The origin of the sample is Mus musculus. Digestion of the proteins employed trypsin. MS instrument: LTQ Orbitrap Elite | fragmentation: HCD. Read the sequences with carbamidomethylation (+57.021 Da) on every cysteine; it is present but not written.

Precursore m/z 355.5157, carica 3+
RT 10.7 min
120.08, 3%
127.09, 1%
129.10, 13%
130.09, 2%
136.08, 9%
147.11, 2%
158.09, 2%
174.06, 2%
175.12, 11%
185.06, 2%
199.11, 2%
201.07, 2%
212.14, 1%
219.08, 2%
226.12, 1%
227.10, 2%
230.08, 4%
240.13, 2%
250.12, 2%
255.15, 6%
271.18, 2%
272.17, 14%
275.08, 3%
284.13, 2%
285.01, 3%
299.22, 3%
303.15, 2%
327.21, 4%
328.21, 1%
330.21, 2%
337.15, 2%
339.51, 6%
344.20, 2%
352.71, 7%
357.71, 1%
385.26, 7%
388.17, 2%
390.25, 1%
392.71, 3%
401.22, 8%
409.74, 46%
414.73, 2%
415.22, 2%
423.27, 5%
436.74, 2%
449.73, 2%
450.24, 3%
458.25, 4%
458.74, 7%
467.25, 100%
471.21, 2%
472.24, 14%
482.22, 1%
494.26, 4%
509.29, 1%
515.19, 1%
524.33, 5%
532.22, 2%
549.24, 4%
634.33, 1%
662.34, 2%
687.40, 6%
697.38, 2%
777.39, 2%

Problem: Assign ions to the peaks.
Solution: y1 +R 175.12, y2 +P 272.17, y3 +I 385.26, y4^2 +R 271.18, y5^2 +Y 352.71, y6^2 +N 409.74, y7^2 +D 467.25, y1-NH3 158.09, y2-NH3 255.15, y4-NH3 524.33, y5-NH3 687.40, y5-NH3^2 344.20, y6-NH3^2 401.22, y7-H2O^2 458.25, y7-NH3^2 458.74, a2 219.08, DN internal 230.08, DNYR internal 549.24, immonium Y 136.08

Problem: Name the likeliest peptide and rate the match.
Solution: MDNYRIPR
Probability: 99%

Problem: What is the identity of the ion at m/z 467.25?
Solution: m/z 467.25: y7^2, the last 7 residues (DNYRIPR), charge 2+.